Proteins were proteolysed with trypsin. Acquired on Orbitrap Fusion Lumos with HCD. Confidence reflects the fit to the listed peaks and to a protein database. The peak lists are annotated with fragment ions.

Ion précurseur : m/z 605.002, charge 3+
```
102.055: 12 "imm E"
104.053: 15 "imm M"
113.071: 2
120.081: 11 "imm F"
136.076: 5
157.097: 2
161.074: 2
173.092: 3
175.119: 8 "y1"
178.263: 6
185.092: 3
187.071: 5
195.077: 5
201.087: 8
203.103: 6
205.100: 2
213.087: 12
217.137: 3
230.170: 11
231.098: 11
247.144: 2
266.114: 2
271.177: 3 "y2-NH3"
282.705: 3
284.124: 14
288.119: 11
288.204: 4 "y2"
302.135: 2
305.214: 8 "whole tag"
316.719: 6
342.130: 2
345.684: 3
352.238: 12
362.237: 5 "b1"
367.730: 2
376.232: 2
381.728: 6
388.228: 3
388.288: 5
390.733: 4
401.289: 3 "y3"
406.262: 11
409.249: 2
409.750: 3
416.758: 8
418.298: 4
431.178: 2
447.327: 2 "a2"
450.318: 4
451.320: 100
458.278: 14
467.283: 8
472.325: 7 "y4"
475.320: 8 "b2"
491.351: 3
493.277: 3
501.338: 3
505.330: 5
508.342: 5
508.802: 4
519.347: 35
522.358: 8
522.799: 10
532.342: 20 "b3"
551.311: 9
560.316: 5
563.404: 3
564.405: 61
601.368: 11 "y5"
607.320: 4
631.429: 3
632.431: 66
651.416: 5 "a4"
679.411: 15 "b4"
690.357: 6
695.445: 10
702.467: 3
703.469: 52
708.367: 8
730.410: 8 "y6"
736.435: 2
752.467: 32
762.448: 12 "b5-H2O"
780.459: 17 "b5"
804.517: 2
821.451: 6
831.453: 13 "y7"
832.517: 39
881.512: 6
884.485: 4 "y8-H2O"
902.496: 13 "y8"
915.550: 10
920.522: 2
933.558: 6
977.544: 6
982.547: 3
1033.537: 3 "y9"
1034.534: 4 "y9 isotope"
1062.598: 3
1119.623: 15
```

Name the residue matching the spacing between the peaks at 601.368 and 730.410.
Peak-to-peak difference 129.042; matches glutamate (E), residue mass 129.043.

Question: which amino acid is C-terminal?
Residue: arginine (R).

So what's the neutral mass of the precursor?
A neutral mass of 1811.984 Da follows from (m/z − 1.00728) × 3.

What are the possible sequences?
#1 [TMTpro]-GLGFTMATEEAIIR | 99%
Probably mixed in: [TMTpro]-TILAETEGMLK[TMTpro] [z=3] - 451.320 y1 | 519.347 b2 | 564.405 y2 | 632.431 b3 | 695.445 y3 | 703.469 b4 | 752.467 y4 | 832.517 b5 | 881.512 y5 | 933.558 b6 | 1062.598 b7 | 1119.623 b8